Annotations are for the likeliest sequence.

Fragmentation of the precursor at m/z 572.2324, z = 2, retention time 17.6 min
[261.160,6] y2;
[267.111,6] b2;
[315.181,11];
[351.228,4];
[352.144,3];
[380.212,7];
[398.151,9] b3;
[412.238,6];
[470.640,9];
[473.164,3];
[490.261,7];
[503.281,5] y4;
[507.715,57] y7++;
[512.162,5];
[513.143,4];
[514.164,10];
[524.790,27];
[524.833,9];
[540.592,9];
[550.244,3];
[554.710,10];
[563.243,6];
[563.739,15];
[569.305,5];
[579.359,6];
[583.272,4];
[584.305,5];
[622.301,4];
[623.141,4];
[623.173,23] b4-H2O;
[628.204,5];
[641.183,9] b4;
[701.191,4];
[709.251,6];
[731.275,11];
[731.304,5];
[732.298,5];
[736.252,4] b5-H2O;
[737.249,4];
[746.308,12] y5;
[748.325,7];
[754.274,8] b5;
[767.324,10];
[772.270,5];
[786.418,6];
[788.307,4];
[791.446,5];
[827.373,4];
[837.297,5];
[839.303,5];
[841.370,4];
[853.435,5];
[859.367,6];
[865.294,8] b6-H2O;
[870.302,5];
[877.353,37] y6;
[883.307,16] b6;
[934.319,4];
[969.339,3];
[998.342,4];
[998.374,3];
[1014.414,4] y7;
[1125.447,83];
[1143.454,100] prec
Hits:
#1 EHMY[+79.9663]LENK - 0.99
Modified residues: phosphorylation on Y4
Formula: C46H71N12O18PS
Matched intensity: 44%
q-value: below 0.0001
From protein: DBF4-type zinc finger-containing protein 2 (ZDBF2, Q9HCK1)
Residues: 944-951
Taxon: Homo sapiens

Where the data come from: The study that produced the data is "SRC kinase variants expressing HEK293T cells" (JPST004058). The sample material stems from Homo sapiens. Sample details: strain: HEK293T; material: cell lysate; extract: TiO2 phosphopeptide enrichment. Proteolysis was carried out with trypsin.